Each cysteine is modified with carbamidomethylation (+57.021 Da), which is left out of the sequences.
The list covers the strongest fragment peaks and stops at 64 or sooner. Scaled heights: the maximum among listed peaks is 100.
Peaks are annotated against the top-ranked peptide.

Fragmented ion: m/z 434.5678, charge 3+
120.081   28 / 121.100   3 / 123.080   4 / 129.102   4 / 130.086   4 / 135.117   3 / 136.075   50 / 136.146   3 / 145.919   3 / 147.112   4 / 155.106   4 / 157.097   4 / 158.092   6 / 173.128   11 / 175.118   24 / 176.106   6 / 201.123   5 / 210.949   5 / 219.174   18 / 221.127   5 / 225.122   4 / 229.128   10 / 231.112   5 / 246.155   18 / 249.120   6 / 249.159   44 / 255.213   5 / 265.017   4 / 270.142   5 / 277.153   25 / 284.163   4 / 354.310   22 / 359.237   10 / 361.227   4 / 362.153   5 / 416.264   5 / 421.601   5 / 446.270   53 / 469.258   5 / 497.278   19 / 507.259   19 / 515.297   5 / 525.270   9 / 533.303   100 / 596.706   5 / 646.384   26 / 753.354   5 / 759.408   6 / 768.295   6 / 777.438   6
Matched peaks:
- y(1) +R, 175.118
- y(2) +A, 246.155
- y(3) +L, 359.237
- y(4) +S, 446.270
- y(5) +S, 533.303
- y(6) +L, 646.384
- b(2) +YI, 277.153
- b(4) +FT, 525.270
- y(1)-17, 158.092
- y(2)-17, 229.128
- y(5)-18, 515.297
- y(7)-18, 759.408
- b(4)-18, 507.259
- a(2), 249.159
- internal LS-28, 173.128
- internal LS, 201.123
- internal FT-28, 221.127
- internal FT-18, 231.112
- internal FT, 249.120
- imm. F, 120.081
- imm. Y, 136.075
Best candidate: YIFTMLSSLAR
Match probability: 0.99
Lower-ranked matches: none close
Modifications: none
Molecular formula: C60H96N14O16S
Monoisotopic mass: 1300.6849 Da
Matched intensity: 73%
Cleavages seen: 8 of 10
Source protein: DNA topoisomerase 2-alpha (TOP2A, P11388)
Location: 805-815
Neutral mass: 1300.682 Da
Order taken from the database: Y1-I2, F3-T4

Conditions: Sampled organism(s): Homo sapiens. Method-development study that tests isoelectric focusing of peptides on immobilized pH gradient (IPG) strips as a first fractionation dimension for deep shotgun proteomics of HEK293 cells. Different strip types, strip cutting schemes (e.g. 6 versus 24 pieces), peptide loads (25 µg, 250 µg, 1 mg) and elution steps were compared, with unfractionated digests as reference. Experimental condition: run type: fraction series; strain: HEK293; material: cells; dose: 1 mg peptide; fraction: 06. Proteins were digested with trypsin. Acquired with HCD fragmentation.